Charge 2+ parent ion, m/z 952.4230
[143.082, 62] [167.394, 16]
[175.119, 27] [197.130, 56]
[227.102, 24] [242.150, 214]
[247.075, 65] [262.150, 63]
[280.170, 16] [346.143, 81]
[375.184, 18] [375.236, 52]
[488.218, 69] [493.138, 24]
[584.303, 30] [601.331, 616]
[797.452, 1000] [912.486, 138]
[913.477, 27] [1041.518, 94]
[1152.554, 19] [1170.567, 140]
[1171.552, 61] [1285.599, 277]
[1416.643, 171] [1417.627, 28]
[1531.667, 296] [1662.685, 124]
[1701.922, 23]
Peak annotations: 143.082 -> b(2) | 175.119 -> y(1) | 197.130 -> PV internal | 227.102 -> PE internal | 242.150 -> b(3) | 247.075 -> MD internal | 262.150 -> y(2) | 346.143 -> VMD internal | 375.236 -> y(3) | 488.218 -> b(5) | 584.303 -> y(5)-NH3 | 601.331 -> y(5) | 797.452 -> y(7) | 912.486 -> y(8) | 1041.518 -> y(9) | 1152.554 -> y(10)-H2O | 1170.567 -> y(10) | 1285.599 -> y(11) | 1416.643 -> y(12) | 1531.667 -> y(13) | 1662.685 -> y(14)
Candidates:
1) AAVMDMDEEDPVPEISR (confident)
Chemical formula: C78H126N20O31S2
Calculated mass: 1902.8339 Da
Mass error: -1.3 ppm
Explained intensity: 94%
Bonds covered: 13 of 16
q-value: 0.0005
Termini: one end was not made by the enzyme

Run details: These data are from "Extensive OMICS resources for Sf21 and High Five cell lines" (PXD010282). Species listed for the study: Spodoptera frugiperda and Trichoplusia ni. Experimental condition: strain: High Five; material: cells; extract: tryptic peptides, high pH reversed-phase prefractionated; method: MaxQuant Andromeda peak list, HCD FTMS. Digestion protease: trypsin. Processing: isotope clusters collapsed and converted to charge 1; other peaks left as measured.